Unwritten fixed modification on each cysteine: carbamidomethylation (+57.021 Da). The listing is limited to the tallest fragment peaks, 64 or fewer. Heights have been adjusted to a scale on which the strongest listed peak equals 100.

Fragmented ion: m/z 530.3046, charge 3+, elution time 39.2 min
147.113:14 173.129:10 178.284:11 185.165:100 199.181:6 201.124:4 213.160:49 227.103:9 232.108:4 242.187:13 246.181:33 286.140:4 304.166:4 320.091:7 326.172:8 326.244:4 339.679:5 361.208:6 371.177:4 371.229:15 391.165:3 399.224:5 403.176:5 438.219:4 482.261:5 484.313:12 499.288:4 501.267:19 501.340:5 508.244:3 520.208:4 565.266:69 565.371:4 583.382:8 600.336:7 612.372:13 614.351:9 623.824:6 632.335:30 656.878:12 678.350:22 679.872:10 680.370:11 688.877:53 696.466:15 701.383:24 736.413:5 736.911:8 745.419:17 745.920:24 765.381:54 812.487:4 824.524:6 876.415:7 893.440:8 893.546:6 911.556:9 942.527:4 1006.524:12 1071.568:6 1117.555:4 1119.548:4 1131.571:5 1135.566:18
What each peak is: [(147.113, "y1 +K"), (246.181, "y2 +V"), (361.208, "y3 +D"), (508.244, "y4 +M(+15.99)"), (565.266, "y5 +G"), (678.350, "y6 +L"), (339.679, "y6²⁺"), (765.381, "y7 +S"), (893.440, "y8 +Q"), (1006.524, "y9 +L"), (1135.566, "y10 +E"), (632.335, "y11²⁺ +K"), (688.877, "y12²⁺ +I"), (745.419, "y13²⁺ +L"), (213.160, "b2 +VL"), (326.244, "b3 +I"), (583.382, "b5 +KE"), (696.466, "b6 +L"), (824.524, "b7 +Q"), (911.556, "b8 +S"), (501.267, "y5-CH4SO"), (614.351, "y6-CH4SO"), (701.383, "y7-CH4SO"), (876.415, "y8-NH3"), (438.219, "y8-H2O²⁺"), (942.527, "y9-CH4SO"), (1071.568, "y10-CH4SO"), (1117.555, "y10-H2O"), (600.336, "y11-CH4SO²⁺"), (623.824, "y11-NH3²⁺"), (656.878, "y12-CH4SO²⁺"), (679.872, "y12-H2O²⁺"), (680.370, "y12-NH3²⁺"), (736.413, "y13-H2O²⁺"), (736.911, "y13-NH3²⁺"), (565.371, "b5-H2O"), (893.546, "b8-H2O"), (185.165, "a2"), (173.129, "int. SL-CO"), (201.124, "int. SL"), (242.187, "int. IK"), (320.091, "int. GM(+15.99)D"), (371.229, "int. IKE"), (484.313, "int. LIKE"), (499.288, "int. KELQ"), (745.920, "y13²⁺ isotope")]
Peptide call: VLIKELQSLGM(+15.99)DVK [0.99]
Mods: oxidation on M11; Chemical formula: C70H125N17O22S; Monoisotopic mass: 1587.8906 Da; Bond coverage: 13 of 13; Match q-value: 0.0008

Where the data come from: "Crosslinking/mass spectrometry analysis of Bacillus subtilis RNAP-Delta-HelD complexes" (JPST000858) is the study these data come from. Conditions of this sample: organism: Bacillus subtilis; material: purified RNA polymerase complex; genotype: RNAP from helD and rpoE (delta) deletion strain; treatment: none (RNAP alone); extract: SEC-enriched crosslinked peptides; fraction: SEC fraction 8. Proteins were digested with trypsin. The mass spectrometer was Orbitrap Fusion Lumos.